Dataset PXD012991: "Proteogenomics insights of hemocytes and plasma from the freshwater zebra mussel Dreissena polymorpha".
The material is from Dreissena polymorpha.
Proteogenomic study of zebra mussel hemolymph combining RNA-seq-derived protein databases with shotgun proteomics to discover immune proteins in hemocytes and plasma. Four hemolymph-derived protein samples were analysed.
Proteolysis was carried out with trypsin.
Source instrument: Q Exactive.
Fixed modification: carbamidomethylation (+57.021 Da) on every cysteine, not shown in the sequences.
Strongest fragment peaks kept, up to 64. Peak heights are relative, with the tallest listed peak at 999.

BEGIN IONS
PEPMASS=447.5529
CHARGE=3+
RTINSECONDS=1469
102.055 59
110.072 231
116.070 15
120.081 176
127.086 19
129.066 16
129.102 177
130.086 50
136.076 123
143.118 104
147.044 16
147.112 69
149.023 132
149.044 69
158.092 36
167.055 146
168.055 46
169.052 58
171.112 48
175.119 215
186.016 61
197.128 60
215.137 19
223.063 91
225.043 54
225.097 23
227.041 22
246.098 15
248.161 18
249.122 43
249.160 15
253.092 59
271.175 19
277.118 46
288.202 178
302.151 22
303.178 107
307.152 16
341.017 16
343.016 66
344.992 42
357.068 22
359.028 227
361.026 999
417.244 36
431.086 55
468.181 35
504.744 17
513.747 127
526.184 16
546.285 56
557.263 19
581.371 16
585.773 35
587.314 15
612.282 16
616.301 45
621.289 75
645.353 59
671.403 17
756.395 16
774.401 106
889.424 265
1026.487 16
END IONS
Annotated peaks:
- y1 +R, 175.119
- y2 +I, 288.202
- y3 +E, 417.244
- y4 +E, 546.285
- y5 +V, 645.353
- y6 +E, 774.401
- y7 +D, 889.424
- y8 +H, 1026.487
- y8++, 513.747
- y9++ +S, 557.263
- y10++ +G, 585.773
- y11++ +A, 621.289
- b2 +VA, 171.112
- y1-NH3, 158.092
- y2-NH3, 271.175
- y6-H2O, 756.395
- y8-H2O++, 504.744
- y11-H2O++, 612.282
- a2, 143.118
- Imm-E, 102.055
- Imm-H, 110.072
Best match: VAGSHDEVEEIR (prob. 99%)
Molecular formula: C55H89N17O22; Calculated mass: 1339.6368 Da; Cleavages seen: 11 of 11; Protein match: Beta-chimaerin (DPMN_001823, A0A9D4MK32); Location: 331-342; Measured neutral mass: 1339.637 Da